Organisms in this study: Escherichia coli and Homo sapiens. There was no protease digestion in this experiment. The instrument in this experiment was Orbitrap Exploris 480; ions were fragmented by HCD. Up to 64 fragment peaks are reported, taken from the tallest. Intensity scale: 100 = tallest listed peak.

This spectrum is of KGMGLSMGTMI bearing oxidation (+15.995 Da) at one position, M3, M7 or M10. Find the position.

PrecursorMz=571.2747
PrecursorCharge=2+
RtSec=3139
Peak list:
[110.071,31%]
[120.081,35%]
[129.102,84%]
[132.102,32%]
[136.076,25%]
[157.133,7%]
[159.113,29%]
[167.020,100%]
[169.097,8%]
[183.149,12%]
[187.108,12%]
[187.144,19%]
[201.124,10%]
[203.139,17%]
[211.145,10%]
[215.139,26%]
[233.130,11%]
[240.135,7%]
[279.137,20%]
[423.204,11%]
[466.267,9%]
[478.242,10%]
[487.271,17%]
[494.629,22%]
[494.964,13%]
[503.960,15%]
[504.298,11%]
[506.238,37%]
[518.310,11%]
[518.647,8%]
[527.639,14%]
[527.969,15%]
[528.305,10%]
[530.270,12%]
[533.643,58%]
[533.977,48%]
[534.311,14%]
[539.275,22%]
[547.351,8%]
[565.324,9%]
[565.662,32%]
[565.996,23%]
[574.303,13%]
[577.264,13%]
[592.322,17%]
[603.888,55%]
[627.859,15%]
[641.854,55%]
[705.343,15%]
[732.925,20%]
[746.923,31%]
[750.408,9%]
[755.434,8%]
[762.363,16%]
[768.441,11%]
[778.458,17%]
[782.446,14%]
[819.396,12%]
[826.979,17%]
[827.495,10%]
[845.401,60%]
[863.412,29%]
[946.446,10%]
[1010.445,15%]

The site that agrees with b7 at 705.343, b8 at 762.363 and b9 at 863.412 is M10 and not M7. The ion evidence from y2 at 279.137, b5 at 487.271 and b9 at 863.412 matches a modified M10 and not a modification on M3. Assigned site M10: KGMGLSMGTM[+15.9949]I.

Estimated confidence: 0.99
Peaks accounted for:
132.102	y1
279.137	y2
487.271	b5
574.303	b6
705.343	b7
762.363	b8
863.412	b9
1010.445	b10
215.139	y2-64
169.097	b2-17
845.401	b9-18
423.204	b9-18(2+)
946.446	b10-64
539.275	precursor-64(2+)